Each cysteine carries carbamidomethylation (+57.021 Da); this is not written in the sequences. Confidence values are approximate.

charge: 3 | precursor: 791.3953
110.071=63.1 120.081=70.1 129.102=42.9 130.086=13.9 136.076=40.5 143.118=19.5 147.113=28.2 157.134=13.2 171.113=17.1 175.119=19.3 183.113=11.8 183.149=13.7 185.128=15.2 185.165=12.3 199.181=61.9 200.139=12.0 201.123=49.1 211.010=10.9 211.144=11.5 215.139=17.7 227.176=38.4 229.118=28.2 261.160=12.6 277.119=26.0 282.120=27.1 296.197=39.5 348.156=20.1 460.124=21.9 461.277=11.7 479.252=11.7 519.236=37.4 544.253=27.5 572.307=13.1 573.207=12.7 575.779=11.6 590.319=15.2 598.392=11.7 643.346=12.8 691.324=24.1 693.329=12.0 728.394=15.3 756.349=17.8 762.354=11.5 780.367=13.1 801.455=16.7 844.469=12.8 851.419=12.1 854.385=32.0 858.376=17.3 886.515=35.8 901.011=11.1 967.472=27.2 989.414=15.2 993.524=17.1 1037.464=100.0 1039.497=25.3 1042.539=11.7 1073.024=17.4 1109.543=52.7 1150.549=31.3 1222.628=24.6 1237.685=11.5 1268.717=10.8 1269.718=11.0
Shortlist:
#1 SGHPGGSLSAADILAALYFHEMK, probability 0.99
PTMs: none; Formula: C106H162N28O32S; Monoisotopic mass: 2371.1631 Da; Error: +0.4 ppm; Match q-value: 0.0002; Precursor neutral mass: 2371.164 Da
Peaks accounted for:
H immonium: 110.071
F immonium: 120.081
y1-H2O: 129.102
y1-NH3: 130.086
Y immonium: 136.076
y1: 147.113
int LA-CO: 157.134
int SL-H2O: 183.113
int LA: 185.128
int IL-CO: 199.181
int SL: 201.123
int IL: 227.176
int DI: 229.118
b3: 282.120
b12^2: 519.236
y4: 544.253
b13^2: 575.779
y5: 691.324
b8: 693.329
b9-H2O: 762.354
b9: 780.367
y6: 854.385
y7: 967.472
b12: 1037.464
y9: 1109.543
b13: 1150.549
y10: 1222.628

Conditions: The digesting enzyme was trypsin. Instrument = Orbitrap Exploris 480; fragmentation = HCD.